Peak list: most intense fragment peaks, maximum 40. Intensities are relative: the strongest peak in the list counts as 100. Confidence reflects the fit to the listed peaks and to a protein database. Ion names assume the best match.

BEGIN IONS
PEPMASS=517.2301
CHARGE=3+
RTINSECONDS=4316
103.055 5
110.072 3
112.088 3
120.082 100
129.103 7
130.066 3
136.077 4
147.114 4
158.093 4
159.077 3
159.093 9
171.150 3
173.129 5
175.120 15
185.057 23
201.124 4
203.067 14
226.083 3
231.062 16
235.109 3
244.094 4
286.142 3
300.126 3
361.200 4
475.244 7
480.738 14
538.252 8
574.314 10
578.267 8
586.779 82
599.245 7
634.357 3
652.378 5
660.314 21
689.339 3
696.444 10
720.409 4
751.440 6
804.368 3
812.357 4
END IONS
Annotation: 175.120 (y1) | 361.200 (y2) | 475.244 (y3) | 574.314 (y4) | 689.339 (y5) | 804.368 (y6) | 480.738 (y7(2+)) | 538.252 (y8(2+)) | 586.779 (y9(2+)) | 660.314 (y10(2+)) | 231.062 (b2) | 158.093 (y1-17) | 578.267 (y9-17(2+)) | 203.067 (a2) | 599.245 (internal PDRDD) | 112.088 (imm(R-17)) | 120.082 (imm(F)) | 159.093 (imm(W))
Candidate: DDFPDRDDVNWR (confidence 99%)
PTMs: none | Chemical formula: C66H92N20O24 | Theoretical neutral mass: 1548.6593 Da | Matched intensity: 75% | Source protein: Succinate dehydrogenase [ubiquinone] flavoprotein subunit, mitochondrial (SDH12, Q5A1E8) | Protein positions: 589-600 | Protein's organism: Candida albicans | Order taken from the database: none

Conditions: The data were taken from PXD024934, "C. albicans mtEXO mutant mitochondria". The sample derives from Candida albicans. Isolated mitochondria; filter-aided sample preparation with trypsin digestion on 30 kDa spin filters; LC-MS/MS on an LTQ Orbitrap Elite. Conditions of this sample: material: isolated mitochondria; extract: FASP trypsin digest. The digesting enzyme was trypsin. Instrument and fragmentation method: LTQ Orbitrap Elite, HCD.